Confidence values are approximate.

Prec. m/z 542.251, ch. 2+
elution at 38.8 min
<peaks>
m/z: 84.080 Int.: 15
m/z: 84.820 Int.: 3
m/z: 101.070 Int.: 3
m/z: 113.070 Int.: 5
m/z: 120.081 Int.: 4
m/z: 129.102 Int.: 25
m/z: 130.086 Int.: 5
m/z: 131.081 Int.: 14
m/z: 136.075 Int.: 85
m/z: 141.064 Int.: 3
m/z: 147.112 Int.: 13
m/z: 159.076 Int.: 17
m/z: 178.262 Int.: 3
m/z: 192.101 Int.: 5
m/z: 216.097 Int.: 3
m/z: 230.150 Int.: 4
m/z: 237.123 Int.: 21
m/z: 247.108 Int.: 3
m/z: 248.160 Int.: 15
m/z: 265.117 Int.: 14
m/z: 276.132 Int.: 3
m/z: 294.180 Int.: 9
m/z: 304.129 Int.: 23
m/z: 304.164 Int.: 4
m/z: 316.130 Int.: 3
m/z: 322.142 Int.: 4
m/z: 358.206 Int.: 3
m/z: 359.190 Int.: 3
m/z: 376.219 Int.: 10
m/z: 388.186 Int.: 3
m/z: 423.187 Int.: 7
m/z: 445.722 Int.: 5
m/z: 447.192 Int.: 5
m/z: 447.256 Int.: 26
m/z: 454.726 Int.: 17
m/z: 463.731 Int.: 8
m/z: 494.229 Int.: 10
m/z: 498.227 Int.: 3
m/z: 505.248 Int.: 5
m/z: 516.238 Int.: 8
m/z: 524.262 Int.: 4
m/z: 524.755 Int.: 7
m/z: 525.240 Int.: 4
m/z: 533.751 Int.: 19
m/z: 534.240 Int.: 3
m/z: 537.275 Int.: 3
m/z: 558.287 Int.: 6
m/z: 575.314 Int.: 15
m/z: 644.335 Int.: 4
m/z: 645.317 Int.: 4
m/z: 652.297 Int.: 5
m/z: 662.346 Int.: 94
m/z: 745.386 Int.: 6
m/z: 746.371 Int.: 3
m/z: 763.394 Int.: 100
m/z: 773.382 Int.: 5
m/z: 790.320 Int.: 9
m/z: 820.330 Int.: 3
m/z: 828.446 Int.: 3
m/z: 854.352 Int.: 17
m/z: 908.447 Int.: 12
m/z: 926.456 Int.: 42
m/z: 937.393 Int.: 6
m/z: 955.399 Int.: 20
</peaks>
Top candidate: KTSDDNEFK [very likely, 90%]
Chemical formula: C45H70N12O19
Matched intensity: 18%
Bonds covered: 6 of 8
Observed mass: 1082.487 Da
Marked peaks:
129.102  y(1)-H2O
955.399  y(8)
854.352  y(7)
84.080  immonium K-NH3
265.117  b(5)-H2O(2+)
147.112  y(1)
790.320  b(7)
294.180  y(2)
937.393  b(8)
652.297  y(5)
130.086  y(1)-NH3
322.142  b(6)-H2O(2+)
230.150  b(2)
120.081  immonium F
537.275  y(4)
Another precursor seems to contribute: GTYTSQAQTK [z=2] - b(2) 159.076, y(2) 248.160, y(3) 376.219, b(4) 423.187, y(4) 447.256, y(5) 575.314, y(6) 662.346, y(7) 763.394, y(8) 926.456

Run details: Sample details: organism: Saccharomyces cerevisiae. Protease used: trypsin. The technique used to fragment the peptides was HCD.